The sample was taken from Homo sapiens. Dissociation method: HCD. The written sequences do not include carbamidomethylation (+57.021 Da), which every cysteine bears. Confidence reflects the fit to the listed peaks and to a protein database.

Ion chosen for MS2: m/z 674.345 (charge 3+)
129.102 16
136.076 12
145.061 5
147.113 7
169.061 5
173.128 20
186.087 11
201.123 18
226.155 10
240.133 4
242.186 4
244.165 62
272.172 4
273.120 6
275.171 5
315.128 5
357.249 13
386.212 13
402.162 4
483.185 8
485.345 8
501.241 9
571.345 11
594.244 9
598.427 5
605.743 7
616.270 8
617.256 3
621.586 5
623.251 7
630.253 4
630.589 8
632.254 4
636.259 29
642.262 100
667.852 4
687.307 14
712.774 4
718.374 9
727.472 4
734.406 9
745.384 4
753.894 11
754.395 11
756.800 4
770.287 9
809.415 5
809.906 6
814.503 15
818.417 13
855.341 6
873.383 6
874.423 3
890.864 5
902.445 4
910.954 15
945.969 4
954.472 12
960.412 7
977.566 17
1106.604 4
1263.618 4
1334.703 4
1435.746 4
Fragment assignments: 147.11: y1; 244.17: y2; 357.25: y3; 485.35: y4; 598.43: y5; 727.47: y6; 814.50: y7; 977.57: y8; 1106.60: y9; 1334.70: y11; 667.85: y11(2+); 1435.75: y12; 718.37: y12(2+); 753.89: y13(2+); 818.42: y14(2+); 910.95: y16(2+); 954.47: y17(2+); 201.12: b2; 129.10: y1-H2O; 226.16: y2-H2O; 745.38: y13-NH3(2+); 809.42: y14-H2O(2+); 809.91: y14-NH3(2+); 902.45: y16-NH3(2+); 240.13: b3-H2O; 173.13: a2; 145.06: int SG; 186.09: int GQ; 242.19: int IK; 273.12: int SGQ; 315.13: int GQE; 402.16: int SGQE; 136.08: immonium Y; 754.40: y13(2+) 13C
Peptide: LSGQEATNNEYSEIKIPK (0.99)
Modified residues: none
Theoretical neutral mass: 2020.0113 Da
Explained intensity: 53%
Cleavages seen: 15 of 17
Protein: Sialic acid-binding Ig-like lectin 7 (SIGLEC7, Q9Y286)
Position in protein: 450-467
Neutral mass: 2020.013 Da
Order taken from the database: G3-Q4